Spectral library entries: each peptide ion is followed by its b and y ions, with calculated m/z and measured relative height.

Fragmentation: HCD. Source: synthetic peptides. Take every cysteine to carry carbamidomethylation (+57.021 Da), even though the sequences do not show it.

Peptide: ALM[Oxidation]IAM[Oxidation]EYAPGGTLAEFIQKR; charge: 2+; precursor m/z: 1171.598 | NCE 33
> 175.119;7 y1
> 185.128;3 b2
> 303.214;4 y2
> 332.164;23 b3
> 431.272;5 y3
> 445.248;5 b4
> 516.285;7 b5
> 544.357;2 y4
> 658.870;5 y12 2+
> 663.320;4 b6
> 691.425;8 y5
> 792.363;5 b7
> 820.468;4 y6
> 949.477;2 y17 2+
> 955.426;3 b8
> 1004.589;4 y8
> 1006.019;2 y18 2+
> 1026.464;3 b9
> 1105.636;3 y9
> 1162.658;5 y10
> 1219.679;6 y11
> 1316.732;100 y12
> 1387.769;33 y13
> 1550.833;18 y14
> 1679.875;10 y15
> 1826.911;4 y16
> 1897.948;2 y17

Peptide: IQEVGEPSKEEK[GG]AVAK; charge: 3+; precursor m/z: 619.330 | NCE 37
> 147.113;26 y1
> 218.150;43 y2
> 242.150;44 b2
> 317.218;13 y3
> 371.193;17 b3
> 388.255;9 y4
> 508.790;9 y8 2+
> 552.306;9 y9 2+
> 600.833;100 y10 2+
> 630.393;11 y5
> 693.865;29 y12 2+
> 743.399;19 y13 2+
> 759.436;19 y6
> 807.920;23 y14 2+
> 871.950;7 y15 2+
> 888.479;23 y7
> 1016.573;13 y8
> 1103.605;11 y9
> 1200.658;58 y10
> 1329.701;3 y11
> 1386.722;8 y12

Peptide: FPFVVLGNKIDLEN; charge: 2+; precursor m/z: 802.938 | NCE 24
> 133.061;19 y1
> 245.128;31 b2
> 262.103;31 y2
> 375.187;12 y3
> 392.197;25 b3
> 490.214;19 y4
> 491.265;56 b4
> 590.334;56 b5
> 615.848;12 b11 2+
> 672.390;19 b12 2+
> 703.418;62 b6
> 729.404;31 y13 2+
> 731.393;12 y6
> 736.911;100 b13 2+
> 760.439;6 b7
> 845.436;19 y7
> 874.482;12 b8
> 902.458;94 y8
> 1002.577;12 b9
> 1015.542;75 y9
> 1114.610;69 y10
> 1115.661;38 b10
> 1213.679;19 y11
> 1230.688;25 b11
> 1343.772;38 b12
> 1360.747;19 y12
> 1472.815;19 b13

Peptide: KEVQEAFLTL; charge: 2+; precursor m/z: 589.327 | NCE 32
> 132.102;38 y1
> 233.150;96 y2
> 258.145;8 b2
> 307.661;3 b5 2+
> 343.179;6 b6 2+
> 357.213;5 b3
> 416.714;3 b7 2+
> 485.272;7 b4
> 523.779;7 b9 2+
> 614.314;15 b5
> 685.352;52 b6
> 832.420;100 b7
> 945.504;59 b8
> 1046.552;10 b9

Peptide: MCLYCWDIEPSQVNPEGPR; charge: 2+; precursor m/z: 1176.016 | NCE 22
> 272.172;4 y2
> 292.078;7 b2
> 329.193;11 y3
> 405.162;15 b3
> 458.236;1 y4
> 555.289;35 y5
> 568.226;9 b4
> 669.331;26 y6
> 728.256;9 b5
> 768.400;7 y7
> 892.407;2 y15 2+
> 896.458;3 y8
> 914.336;9 b6
> 973.939;3 y16 2+
> 983.490;3 y9
> 1029.363;14 b7
> 1080.543;100 y10
> 1142.447;18 b8
> 1209.586;45 y11
> 1271.489;31 b9
> 1322.670;12 y12
> 1437.697;17 y13
> 1583.633;1 b12
> 1623.776;10 y14
> 1682.701;5 b13
> 1783.807;8 y15
> 1796.744;5 b14
> 1946.870;2 y16

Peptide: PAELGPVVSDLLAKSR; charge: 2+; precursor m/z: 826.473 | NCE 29
> 169.097;33 b2
> 175.119;6 y1
> 262.151;9 y2
> 298.140;100 b3
> 390.246;7 y3
> 411.224;40 b4
> 461.283;10 y4
> 468.245;22 b5
> 494.793;1 y9 2+
> 565.298;3 b6
> 574.367;4 y5
> 592.854;17 y11 2+
> 621.364;24 y12 2+
> 664.366;10 b7
> 677.906;20 y13 2+
> 687.451;17 y6
> 742.428;18 y14 2+
> 763.435;8 b8
> 777.946;11 y15 2+
> 802.478;7 y7
> 850.467;1 b9
> 889.510;39 y8
> 965.494;3 b10
> 988.579;27 y9
> 1078.578;1 b11
> 1087.647;5 y10
> 1184.700;85 y11
> 1191.662;1 b12
> 1241.721;96 y12
> 1262.699;1 b13
> 1354.805;24 y13
> 1390.794;1 b14
> 1477.826;1 b15
> 1483.848;7 y14
> 1554.885;3 y15

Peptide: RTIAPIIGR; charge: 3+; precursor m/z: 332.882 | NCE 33
> 175.119;30 y1
> 232.140;23 y2
> 258.156;12 b2
> 270.169;1 b5 2+
> 278.184;5 y5 2+
> 345.224;69 y3
> 371.240;37 b3
> 442.277;100 b4
> 458.309;30 y4
> 539.330;2 b5
> 555.361;22 y5
> 652.414;4 b6

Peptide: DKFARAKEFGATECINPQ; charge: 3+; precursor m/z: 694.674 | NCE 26
> 147.076;10 y1
> 244.129;100 y2
> 358.172;6 y3
> 611.322;1 b11 2+
> 661.846;2 b12 2+
> 726.367;5 b13 2+
> 806.383;15 b14 2+
> 862.925;21 b15 2+
> 919.946;96 y16 2+
> 946.510;2 b8

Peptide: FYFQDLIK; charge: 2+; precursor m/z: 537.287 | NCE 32
> 147.113;8 y1
> 260.197;6 y2
> 311.139;17 b2
> 373.281;7 y3
> 382.221;2 y6 2+
> 488.308;10 y4
> 616.366;16 y5
> 701.293;1 b5
> 763.435;100 y6
> 926.498;30 y7

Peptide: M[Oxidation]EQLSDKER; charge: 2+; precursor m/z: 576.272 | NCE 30
> 175.119;26 y1
> 277.085;30 b2
> 304.162;5 y2
> 317.661;3 y5 2+
> 405.144;51 b3
> 432.257;47 y3
> 438.233;22 y7 2+
> 502.754;14 y8 2+
> 518.228;12 b4
> 547.283;15 y4
> 634.315;100 y5
> 720.287;8 b6
> 747.400;86 y6
> 875.458;69 y7
> 977.424;4 b8
> 1004.501;18 y8

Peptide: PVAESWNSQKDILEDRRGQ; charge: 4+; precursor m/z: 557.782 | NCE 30
> 147.076;4 y1
> 197.128;27 b2
> 258.654;17 y4 2+
> 268.166;7 b3
> 316.167;14 y5 2+
> 397.208;4 b4
> 482.255;4 y12 3+
> 484.240;4 b5
> 493.773;17 y8 2+
> 516.300;4 y4
> 520.269;5 y13 3+
> 551.286;12 y9 2+
> 582.296;8 y14 3+
> 611.306;32 y15 3+
> 615.333;14 y10 2+
> 621.791;3 b11 2+
> 654.321;19 y16 3+
> 678.000;88 y17 3+
> 678.333;100 b12 2+
> 679.363;7 y11 2+
> 711.022;22 y18 3+
> 722.879;19 y12 2+
> 779.900;22 y13 2+
> 872.940;8 y14 2+
> 873.454;7 y7
> 916.456;14 y15 2+
> 980.977;4 y16 2+
> 1016.496;1 y17 2+